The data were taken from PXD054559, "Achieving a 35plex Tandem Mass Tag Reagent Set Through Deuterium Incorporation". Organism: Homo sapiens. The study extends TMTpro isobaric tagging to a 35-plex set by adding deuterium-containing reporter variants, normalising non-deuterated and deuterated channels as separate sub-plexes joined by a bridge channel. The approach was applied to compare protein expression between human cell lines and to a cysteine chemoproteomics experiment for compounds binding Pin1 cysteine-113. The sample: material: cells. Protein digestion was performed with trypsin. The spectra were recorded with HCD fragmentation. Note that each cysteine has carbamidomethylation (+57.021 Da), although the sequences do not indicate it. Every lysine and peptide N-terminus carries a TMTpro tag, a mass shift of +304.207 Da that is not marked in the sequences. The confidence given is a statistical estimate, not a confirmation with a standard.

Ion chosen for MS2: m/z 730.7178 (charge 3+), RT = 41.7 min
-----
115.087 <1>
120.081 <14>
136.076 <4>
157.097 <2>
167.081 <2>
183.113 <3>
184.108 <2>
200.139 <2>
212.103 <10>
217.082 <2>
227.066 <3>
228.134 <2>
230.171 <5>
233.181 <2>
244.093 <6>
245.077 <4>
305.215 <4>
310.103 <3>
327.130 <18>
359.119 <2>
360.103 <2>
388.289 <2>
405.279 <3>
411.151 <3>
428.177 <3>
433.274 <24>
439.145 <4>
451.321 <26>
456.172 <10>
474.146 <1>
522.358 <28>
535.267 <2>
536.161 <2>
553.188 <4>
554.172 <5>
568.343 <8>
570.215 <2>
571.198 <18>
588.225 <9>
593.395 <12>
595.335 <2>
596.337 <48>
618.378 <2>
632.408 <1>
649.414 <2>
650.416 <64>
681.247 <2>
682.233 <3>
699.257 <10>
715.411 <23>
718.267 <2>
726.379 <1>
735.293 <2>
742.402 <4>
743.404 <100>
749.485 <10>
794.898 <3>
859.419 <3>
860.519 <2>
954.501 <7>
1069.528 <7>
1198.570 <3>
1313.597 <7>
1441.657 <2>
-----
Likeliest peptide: QYFPNDEDQVGAAK
Probability correct: 99%
Modifications: only the fixed ones; Elemental formula: C85[13C]14H150N20[15N]4O31; Monoisotopic mass: 2189.1250 Da; Precursor mass error: +3.0 ppm; Matched intensity: 87%; Protein match: Prolyl 4-hydroxylase subunit alpha-1 (P4HA1, P13674); Species: Homo sapiens; Measured neutral mass: 2189.132 Da; Residues the ladder does not order: P4-N5
Peaks accounted for:
  120.081 immonium F
  136.076 immonium Y
  157.097 internal VG
  184.108 internal PN-CO
  200.139 internal QV-CO
  212.103 internal PN
  217.082 internal DE-CO
  227.066 internal DE-H2O
  228.134 internal QV
  244.093 internal DQ
  245.077 internal DE
  305.215 whole tag
  327.130 internal PND
  359.119 internal NDE
  360.103 internal DED
  405.279 a1
  433.274 b1
  451.321 y1
  456.172 internal PNDE
  474.146 internal NDED
  522.358 y2
  568.343 a2
  571.198 internal PNDED
  593.395 y3
  596.337 b2
  632.408 y4-H2O
  650.416 y4
  699.257 internal PNDEDQ
  715.411 a3
  726.379 b3-NH3
  743.404 b3
  749.485 y5
  860.519 y6-NH3
  954.501 b5
  1069.528 b6
  1198.570 b7
  1313.597 b8
  1441.657 b9